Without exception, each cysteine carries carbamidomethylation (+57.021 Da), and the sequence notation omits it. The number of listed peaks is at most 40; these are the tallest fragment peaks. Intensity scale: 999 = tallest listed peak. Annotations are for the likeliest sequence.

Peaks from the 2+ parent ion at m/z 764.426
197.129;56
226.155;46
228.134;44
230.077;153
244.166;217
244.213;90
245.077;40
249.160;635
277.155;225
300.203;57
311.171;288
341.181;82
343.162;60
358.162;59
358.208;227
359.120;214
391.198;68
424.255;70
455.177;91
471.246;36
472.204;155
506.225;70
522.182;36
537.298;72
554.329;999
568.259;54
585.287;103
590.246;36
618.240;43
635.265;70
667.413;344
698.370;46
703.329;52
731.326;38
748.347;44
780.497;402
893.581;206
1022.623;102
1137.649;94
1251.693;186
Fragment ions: [(244.166, "y2+ +PK"), (358.208, "y3+ +N"), (554.329, "y5+ +PV"), (667.413, "y6+ +L"), (780.497, "y7+ +L"), (893.581, "y8+ +I"), (1022.623, "y9+ +E"), (1137.649, "y10+ +D"), (1251.693, "y11+ +N"), (277.155, "b2+ +YL"), (391.198, "b3+ +N"), (506.225, "b4+ +D"), (635.265, "b5+ +E"), (748.347, "b6+ +I"), (226.155, "y2-H2O+"), (341.181, "y3-NH3+"), (537.298, "y5-NH3+"), (618.240, "b5-NH3+"), (731.326, "b6-NH3+"), (249.160, "a2+"), (197.129, "int PV"), (228.134, "int LN"), (230.077, "int ND"), (245.077, "int DE"), (311.171, "int PVN"), (343.162, "int LND"), (358.162, "int DEI"), (359.120, "int NDE"), (424.255, "int LPVN"), (471.246, "int DEIL"), (472.204, "int LNDE")]
Potential peptides:
* YLNDEILLPVNPK, probability 0.99
PTMs: none
Formula: C71H114N16O21
Bonds covered: 9 of 12
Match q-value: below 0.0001
Taxon: Entamoeba histolytica
Precursor neutral mass: 1526.837 Da

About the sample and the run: The sample was sourced from Entamoeba histolytica HM-1:IMSS. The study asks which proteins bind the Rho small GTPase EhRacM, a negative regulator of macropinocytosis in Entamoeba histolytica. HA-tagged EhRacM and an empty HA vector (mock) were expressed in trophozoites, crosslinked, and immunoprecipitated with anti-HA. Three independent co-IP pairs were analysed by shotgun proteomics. Conditions of this sample: strain: HM-1:IMSS; material: trophozoites; genotype: HA-EhRacM overexpression; treatment: DSP crosslinking; medium: BIS medium; extract: anti-HA co-immunoprecipitation eluate. The peptides result from digestion with trypsin. The measurements were made on Orbitrap Fusion Lumos.